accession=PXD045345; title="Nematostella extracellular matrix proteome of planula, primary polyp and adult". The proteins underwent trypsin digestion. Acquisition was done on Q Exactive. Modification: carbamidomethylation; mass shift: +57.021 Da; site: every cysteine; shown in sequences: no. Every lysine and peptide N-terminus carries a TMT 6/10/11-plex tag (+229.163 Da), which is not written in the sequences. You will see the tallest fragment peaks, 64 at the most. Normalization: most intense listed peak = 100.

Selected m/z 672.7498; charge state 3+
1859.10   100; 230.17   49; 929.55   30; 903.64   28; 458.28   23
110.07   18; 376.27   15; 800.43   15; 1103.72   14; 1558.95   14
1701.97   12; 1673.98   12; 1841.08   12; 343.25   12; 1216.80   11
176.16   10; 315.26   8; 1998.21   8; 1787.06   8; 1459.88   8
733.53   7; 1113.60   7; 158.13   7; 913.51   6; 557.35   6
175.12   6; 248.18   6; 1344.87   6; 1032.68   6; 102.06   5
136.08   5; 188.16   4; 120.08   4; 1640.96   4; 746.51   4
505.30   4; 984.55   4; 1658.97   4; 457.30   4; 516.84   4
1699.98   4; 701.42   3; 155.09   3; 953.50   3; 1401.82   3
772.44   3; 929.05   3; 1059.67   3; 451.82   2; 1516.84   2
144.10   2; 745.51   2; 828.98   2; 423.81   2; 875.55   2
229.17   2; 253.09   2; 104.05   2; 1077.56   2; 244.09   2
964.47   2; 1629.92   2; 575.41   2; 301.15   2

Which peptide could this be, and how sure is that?
IDVNELAEGLKK
Conf.: near certain, 99%

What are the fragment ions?
102.06 [Imm-E], 230.17 [tag ion], 315.26 [a(1)], 343.25 [b(1)], 376.27 [y(1)], 423.81 [y(3)^2], 458.28 [b(2)], 516.84 [y(5)^2], 557.35 [b(3)], 733.53 [y(2)], 772.44 [a(5)], 800.43 [b(5)], 828.98 [y(11)-NH3^2], 903.64 [y(4)], 913.51 [b(6)], 984.55 [b(7)], 1032.68 [y(5)], 1103.72 [y(6)], 1113.60 [b(8)], 1216.80 [y(7)], 1459.88 [y(9)], 1558.95 [y(10)], 1640.96 [b(11)], 1673.98 [y(11)]

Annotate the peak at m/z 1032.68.
You are looking at y(5) at m/z 1032.68, which corresponds to the last 5 residues (EGLKK), charge 1+.

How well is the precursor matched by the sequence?
The computed m/z is 672.7485; the error is therefore +2.0 ppm.

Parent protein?
EF-hand domain-containing protein (NEMVEDRAFT_v1g174876, A7SVT7), residues 32 to 43.

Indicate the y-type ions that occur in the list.
y1, y2, y3, y4, y5, y6, y7, y9, y10 and y11.